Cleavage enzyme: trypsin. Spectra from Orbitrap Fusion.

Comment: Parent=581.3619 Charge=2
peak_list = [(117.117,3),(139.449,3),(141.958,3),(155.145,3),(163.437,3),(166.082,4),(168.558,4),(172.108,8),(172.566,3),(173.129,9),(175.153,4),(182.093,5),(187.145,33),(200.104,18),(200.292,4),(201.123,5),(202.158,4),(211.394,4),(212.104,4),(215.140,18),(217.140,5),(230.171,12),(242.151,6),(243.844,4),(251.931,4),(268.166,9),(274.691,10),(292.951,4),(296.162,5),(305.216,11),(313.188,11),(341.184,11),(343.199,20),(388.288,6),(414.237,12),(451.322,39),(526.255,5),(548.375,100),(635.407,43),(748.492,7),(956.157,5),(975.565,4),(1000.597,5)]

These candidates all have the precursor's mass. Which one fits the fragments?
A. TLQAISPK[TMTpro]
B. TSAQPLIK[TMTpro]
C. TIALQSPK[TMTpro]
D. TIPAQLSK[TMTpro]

TLQAISPK[TMTpro], candidate A. b and y ion matches: 7 for A, 1 for B, 4 for C and 2 for D.

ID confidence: 0.99
Peaks accounted for: 451.322 = y1; 548.375 = y2; 635.407 = y3; 748.492 = y4; 215.140 = b2; 343.199 = b3; 414.237 = b4; 187.145 = a2; 172.108 = int QA-CO; 173.129 = int IS-CO; 200.104 = int QA; 201.123 = int IS; 242.151 = int LQ; 313.188 = int LQA; 305.216 = cleaved tag